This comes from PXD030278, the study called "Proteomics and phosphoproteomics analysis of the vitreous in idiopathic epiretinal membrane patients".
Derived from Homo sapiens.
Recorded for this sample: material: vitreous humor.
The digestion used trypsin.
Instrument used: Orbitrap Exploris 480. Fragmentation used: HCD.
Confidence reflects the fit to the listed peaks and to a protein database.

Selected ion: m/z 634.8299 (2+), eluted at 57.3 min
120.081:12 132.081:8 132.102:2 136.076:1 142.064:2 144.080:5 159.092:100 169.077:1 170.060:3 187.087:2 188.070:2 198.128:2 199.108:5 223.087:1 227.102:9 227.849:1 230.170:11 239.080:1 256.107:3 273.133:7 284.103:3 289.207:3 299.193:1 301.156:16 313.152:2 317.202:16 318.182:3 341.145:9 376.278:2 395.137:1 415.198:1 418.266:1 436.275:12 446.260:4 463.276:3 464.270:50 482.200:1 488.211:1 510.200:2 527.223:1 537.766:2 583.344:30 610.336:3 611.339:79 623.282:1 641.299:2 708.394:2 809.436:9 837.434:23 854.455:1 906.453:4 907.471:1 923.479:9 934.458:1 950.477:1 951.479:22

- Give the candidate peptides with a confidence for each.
  [TMT6plex]-SFFPENWL 99%

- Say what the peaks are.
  [(120.081, "F immonium"), (132.102, "y1"), (159.092, "W immonium"), (199.108, "internal PE-CO"), (227.102, "internal PE"), (230.170, "tag ion"), (289.207, "a1"), (317.202, "b1"), (318.182, "y2"), (341.145, "internal PEN"), (415.198, "y3-NH3"), (436.275, "a2"), (446.260, "b2-H2O"), (464.270, "b2"), (488.211, "internal FPEN"), (527.223, "internal PENW"), (583.344, "a3"), (611.339, "b3"), (708.394, "b4"), (809.436, "a5"), (837.434, "b5"), (923.479, "a6"), (934.458, "b6-NH3"), (951.479, "b6")]

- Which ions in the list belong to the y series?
  y1 and y2.

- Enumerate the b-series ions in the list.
  b1, b2, b3, b4, b5 and b6.

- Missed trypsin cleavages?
  The peptide contains none.